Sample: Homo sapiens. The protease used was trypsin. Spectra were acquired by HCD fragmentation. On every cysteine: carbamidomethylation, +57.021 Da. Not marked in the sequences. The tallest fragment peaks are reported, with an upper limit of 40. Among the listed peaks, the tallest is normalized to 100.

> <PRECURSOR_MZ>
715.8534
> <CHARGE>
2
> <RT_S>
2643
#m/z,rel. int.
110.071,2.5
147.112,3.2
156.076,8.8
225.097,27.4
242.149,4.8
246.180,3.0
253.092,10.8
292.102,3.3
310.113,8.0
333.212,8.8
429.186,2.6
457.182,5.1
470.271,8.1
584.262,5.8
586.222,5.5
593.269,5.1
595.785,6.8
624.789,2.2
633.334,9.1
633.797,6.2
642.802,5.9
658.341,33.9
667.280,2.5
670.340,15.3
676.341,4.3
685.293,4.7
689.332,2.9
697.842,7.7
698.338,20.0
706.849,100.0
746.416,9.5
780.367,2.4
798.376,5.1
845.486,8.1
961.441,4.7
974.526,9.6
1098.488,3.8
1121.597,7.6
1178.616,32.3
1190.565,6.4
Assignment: N[Deamidated]HGFEVLYHSVK
Assignment confidence: very strong, 99%
Modifications: deamidation on N1; Elemental formula: C66H95N17O19; Calculated mass: 1429.6990 Da; Error: -4.7 ppm; Matched intensity: 81%; Backbone bonds with an ion: 11 of 11; From protein: F-BAR domain only protein 1 (FCHO1, O14526); Position in protein: 13-24; Order taken from the database: none
Fragment assignments:
110.071  immonium H
147.112  y1
225.097  a2
246.180  y2
253.092  b2
292.102  b3-18
310.113  b3
333.212  y3
429.186  a4
457.182  b4
470.271  y4
584.262  b10-18(2+)
586.222  b5
593.269  b10(2+)
633.334  y5
633.797  b11-18(2+)
642.802  b11(2+)
658.341  y11(2+)
667.280  b6-18
685.293  b6
706.849  parent-18(2+)
746.416  y6
780.367  b7-18
798.376  b7
845.486  y7
961.441  b8
974.526  y8
1098.488  b9
1121.597  y9
1178.616  y10